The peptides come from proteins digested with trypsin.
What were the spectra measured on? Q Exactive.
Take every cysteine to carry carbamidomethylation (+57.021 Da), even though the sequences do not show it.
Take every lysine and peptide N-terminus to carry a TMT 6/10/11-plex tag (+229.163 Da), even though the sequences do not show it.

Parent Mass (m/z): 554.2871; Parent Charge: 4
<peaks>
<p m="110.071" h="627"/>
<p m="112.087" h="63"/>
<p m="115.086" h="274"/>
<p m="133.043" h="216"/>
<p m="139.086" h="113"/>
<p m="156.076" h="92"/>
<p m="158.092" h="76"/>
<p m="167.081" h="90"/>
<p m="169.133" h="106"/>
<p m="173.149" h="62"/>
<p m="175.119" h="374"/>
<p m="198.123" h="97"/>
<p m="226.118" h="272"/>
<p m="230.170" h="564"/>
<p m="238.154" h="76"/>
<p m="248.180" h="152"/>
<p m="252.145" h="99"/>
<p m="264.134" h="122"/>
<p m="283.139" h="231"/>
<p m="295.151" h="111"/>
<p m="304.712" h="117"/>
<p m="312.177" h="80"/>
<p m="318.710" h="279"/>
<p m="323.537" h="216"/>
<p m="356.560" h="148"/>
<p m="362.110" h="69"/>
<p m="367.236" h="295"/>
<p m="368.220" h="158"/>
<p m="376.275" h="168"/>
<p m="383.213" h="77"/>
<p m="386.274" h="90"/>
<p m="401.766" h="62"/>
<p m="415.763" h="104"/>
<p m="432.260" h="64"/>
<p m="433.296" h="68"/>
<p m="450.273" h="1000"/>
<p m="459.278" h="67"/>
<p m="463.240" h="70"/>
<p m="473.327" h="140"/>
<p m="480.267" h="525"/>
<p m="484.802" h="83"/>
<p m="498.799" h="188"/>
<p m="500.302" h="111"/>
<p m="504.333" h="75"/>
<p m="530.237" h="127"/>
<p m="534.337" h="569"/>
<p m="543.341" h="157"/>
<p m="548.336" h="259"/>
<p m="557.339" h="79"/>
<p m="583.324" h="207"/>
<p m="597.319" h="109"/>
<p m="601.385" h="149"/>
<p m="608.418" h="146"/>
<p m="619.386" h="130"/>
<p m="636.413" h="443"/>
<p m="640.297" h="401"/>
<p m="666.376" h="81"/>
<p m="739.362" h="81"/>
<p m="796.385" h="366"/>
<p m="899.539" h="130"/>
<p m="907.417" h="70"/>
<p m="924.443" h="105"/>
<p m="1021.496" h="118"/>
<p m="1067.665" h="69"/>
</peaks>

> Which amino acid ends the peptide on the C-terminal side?
R, that is, arginine.

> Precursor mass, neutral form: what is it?
2213.119 Da, found by subtracting 1.00728 from the m/z and multiplying the difference by 4.

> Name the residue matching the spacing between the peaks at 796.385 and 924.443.
The interval measures 128.058 and matches glutamine (Q), residue mass 128.059.

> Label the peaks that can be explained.
H immonium 110.071; R-NH3 immonium 112.087; C(cam) immonium 133.043; y(1)-NH3 158.092; y(1) 175.119; PQ-CO internal 198.123; PQ internal 226.118; whole tag 230.170; PQG internal 283.139; y(2)-NH3 295.151; y(2) 312.177; b(3)++ 318.710; PPS(ph) internal 362.110; b(4)++ 367.236; y(3) 383.213; b(1) 386.274; b(5)++ 415.763; b(6)-H3PO4++ 450.273; y(4)-NH3 463.240; y(4) 480.267; b(7)-H3PO4++ 498.799; b(8)-H3PO4++ 548.336; b(8)++ 597.319; a(3) 608.418; b(3)-NH3 619.386; b(3) 636.413; y(5) 640.297; y(6) 739.362; y(7) 796.385; b(6)-H3PO4 899.539; y(8)-NH3 907.417; y(8) 924.443; y(9) 1021.496

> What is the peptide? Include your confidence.
RLHPPS(ph)PVPQGVCPAHR
Estimated probability: 0.99

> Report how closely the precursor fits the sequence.
Expected m/z 554.2884; deviation -2.3 ppm.